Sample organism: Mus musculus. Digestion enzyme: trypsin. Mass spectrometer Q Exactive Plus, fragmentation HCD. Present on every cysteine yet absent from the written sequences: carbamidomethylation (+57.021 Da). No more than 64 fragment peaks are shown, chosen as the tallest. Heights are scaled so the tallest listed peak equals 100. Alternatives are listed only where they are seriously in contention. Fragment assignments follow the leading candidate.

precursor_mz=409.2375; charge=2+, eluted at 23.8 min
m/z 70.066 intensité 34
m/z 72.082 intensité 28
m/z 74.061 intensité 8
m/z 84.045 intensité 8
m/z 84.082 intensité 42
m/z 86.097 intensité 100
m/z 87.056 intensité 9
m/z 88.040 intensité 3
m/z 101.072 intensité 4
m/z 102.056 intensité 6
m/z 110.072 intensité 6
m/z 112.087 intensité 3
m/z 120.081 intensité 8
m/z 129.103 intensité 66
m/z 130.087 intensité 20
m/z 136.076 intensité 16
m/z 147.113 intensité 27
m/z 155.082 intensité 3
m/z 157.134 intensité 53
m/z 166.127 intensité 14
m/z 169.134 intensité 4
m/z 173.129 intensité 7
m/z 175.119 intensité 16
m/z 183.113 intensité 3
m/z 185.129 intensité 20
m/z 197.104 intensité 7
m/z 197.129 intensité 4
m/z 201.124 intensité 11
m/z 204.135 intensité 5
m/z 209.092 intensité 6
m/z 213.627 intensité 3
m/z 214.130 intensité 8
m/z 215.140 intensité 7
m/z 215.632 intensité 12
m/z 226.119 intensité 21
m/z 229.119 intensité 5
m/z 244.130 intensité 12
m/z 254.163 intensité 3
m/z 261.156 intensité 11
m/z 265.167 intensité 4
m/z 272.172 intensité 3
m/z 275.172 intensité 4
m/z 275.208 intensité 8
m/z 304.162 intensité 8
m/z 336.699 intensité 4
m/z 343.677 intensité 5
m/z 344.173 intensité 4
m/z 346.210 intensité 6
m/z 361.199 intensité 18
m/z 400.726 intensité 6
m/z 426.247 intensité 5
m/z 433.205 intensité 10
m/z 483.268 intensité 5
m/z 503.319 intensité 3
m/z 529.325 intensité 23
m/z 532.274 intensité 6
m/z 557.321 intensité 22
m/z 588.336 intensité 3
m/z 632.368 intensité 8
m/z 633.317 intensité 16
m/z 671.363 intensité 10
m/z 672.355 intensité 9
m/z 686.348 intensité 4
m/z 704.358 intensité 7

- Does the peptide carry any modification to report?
  No modification to report.

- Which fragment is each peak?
  147.11: y1 +K | 261.16: y2 +N | 214.13: b2 +GR | 361.20: b3 +F | 557.32: b5 +PV | 671.36: b6 +N | 129.10: y1-H2O | 130.09: y1-NH3 | 244.13: y2-NH3 | 197.10: b2-NH3 | 344.17: b3-NH3 | 529.33: a5 | 400.73: precursor-NH3(2+) | 70.07: Imm-P | 72.08: Imm-V | 84.08: Imm-K-NH3 | 87.06: Imm-N | 112.09: Imm-R-NH3 | 120.08: Imm-F

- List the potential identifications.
  - GRFPVNK (prob. 0.95)

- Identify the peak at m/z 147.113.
  At m/z 147.113 the ion is y1, which denotes the last residue (K), charge 1+.

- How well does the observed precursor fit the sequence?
  Theoretical m/z = 409.2376, thus error = -0.2 ppm.